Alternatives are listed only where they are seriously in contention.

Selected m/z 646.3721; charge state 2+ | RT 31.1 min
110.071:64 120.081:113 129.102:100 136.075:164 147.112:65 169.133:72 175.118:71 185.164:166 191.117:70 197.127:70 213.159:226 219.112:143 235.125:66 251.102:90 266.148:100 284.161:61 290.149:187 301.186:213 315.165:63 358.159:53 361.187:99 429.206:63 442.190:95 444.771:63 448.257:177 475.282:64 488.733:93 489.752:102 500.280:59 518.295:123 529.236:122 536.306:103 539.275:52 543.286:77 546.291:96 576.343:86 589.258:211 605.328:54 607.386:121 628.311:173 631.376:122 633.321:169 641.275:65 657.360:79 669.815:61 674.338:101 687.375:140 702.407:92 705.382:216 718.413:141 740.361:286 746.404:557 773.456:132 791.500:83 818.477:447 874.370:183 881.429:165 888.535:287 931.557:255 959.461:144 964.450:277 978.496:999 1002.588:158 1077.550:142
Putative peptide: FAAAILEKFPGK
Match confidence: confident
Other contenders: none in contention
Calculated mass: 1290.7336 Da | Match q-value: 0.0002
Explained peaks: y7 = 818.48, y8 = 931.56, y6 = 705.38, y3 = 301.19, b3 = 290.15, y4 = 448.26, y9 = 1002.59, b2 = 219.11, y6-18 = 687.38, internal LEKF = 518.30, Imm-F = 120.08, b10-17^2+ = 536.31, y1-18 = 129.10, b4 = 361.19, y5 = 576.34, a2 = 191.12, y1 = 147.11, y3-17 = 284.16

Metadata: The sample under study is from Polytomella sp. SAG 198.80. Sample conditions: strain: SAG 198.80; material: cells; medium: HBP medium with butyrate (1 gC/L); time: exponential growth phase. Cleaved with trypsin. The measurements were made on Q Exactive HF.